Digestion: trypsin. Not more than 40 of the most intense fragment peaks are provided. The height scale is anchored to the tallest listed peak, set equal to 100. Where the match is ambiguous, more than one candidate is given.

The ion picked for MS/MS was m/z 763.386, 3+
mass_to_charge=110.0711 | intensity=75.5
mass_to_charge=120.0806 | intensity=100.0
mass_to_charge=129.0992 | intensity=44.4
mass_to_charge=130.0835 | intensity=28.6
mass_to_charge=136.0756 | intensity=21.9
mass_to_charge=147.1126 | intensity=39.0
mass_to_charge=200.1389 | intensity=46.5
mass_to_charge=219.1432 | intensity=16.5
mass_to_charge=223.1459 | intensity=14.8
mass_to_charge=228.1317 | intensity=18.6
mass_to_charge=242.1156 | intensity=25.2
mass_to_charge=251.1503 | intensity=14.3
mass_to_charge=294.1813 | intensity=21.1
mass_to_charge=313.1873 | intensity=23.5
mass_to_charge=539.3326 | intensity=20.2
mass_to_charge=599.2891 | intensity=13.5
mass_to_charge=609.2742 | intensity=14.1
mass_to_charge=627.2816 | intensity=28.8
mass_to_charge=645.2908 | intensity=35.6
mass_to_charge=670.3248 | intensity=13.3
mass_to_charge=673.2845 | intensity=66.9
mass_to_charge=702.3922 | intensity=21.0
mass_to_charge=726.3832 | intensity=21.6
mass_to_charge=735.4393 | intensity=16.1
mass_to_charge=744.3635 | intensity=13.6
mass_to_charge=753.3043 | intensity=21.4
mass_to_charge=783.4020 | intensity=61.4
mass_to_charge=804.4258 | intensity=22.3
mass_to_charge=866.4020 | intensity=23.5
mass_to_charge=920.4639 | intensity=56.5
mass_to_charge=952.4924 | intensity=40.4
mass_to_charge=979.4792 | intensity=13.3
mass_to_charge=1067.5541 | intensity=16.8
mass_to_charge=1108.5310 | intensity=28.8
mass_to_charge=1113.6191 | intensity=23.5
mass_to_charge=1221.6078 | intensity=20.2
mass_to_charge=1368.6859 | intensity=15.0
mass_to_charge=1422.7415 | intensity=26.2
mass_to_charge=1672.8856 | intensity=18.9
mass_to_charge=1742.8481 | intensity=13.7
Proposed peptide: GSDENLHILELFHGPTYAFK [high]
PTMs: none; Formula: C106H154N26O31; Explained intensity: 51%; Bond coverage: 10 of 19; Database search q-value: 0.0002; Termini: one end was not made by the enzyme
Ions assigned:
mass_to_charge=110.0711 | intensity=75.5 | label=Imm-H
mass_to_charge=120.0806 | intensity=100.0 | label=Imm-F
mass_to_charge=129.0992 | intensity=44.4 | label=none
mass_to_charge=130.0835 | intensity=28.6 | label=none
mass_to_charge=136.0756 | intensity=21.9 | label=Imm-Y
mass_to_charge=147.1126 | intensity=39.0 | label=y1
mass_to_charge=200.1389 | intensity=46.5 | label=none
mass_to_charge=219.1432 | intensity=16.5 | label=none
mass_to_charge=223.1459 | intensity=14.8 | label=none
mass_to_charge=228.1317 | intensity=18.6 | label=none
mass_to_charge=242.1156 | intensity=25.2 | label=none
mass_to_charge=251.1503 | intensity=14.3 | label=internal-LH
mass_to_charge=294.1813 | intensity=21.1 | label=y2
mass_to_charge=313.1873 | intensity=23.5 | label=none
mass_to_charge=539.3326 | intensity=20.2 | label=none
mass_to_charge=599.2891 | intensity=13.5 | label=none
mass_to_charge=609.2742 | intensity=14.1 | label=none
mass_to_charge=627.2816 | intensity=28.8 | label=none
mass_to_charge=645.2908 | intensity=35.6 | label=none
mass_to_charge=670.3248 | intensity=13.3 | label=none
mass_to_charge=673.2845 | intensity=66.9 | label=none
mass_to_charge=702.3922 | intensity=21.0 | label=none
mass_to_charge=726.3832 | intensity=21.6 | label=y6
mass_to_charge=735.4393 | intensity=16.1 | label=none
mass_to_charge=744.3635 | intensity=13.6 | label=b13-H2O++
mass_to_charge=753.3043 | intensity=21.4 | label=none
mass_to_charge=783.4020 | intensity=61.4 | label=y7
mass_to_charge=804.4258 | intensity=22.3 | label=none
mass_to_charge=866.4020 | intensity=23.5 | label=b8
mass_to_charge=920.4639 | intensity=56.5 | label=y8
mass_to_charge=952.4924 | intensity=40.4 | label=none
mass_to_charge=979.4792 | intensity=13.3 | label=b9
mass_to_charge=1067.5541 | intensity=16.8 | label=none
mass_to_charge=1108.5310 | intensity=28.8 | label=b10
mass_to_charge=1113.6191 | intensity=23.5 | label=none
mass_to_charge=1221.6078 | intensity=20.2 | label=b11
mass_to_charge=1368.6859 | intensity=15.0 | label=b12
mass_to_charge=1422.7415 | intensity=26.2 | label=y12
mass_to_charge=1672.8856 | intensity=18.9 | label=y14
mass_to_charge=1742.8481 | intensity=13.7 | label=b16-H2O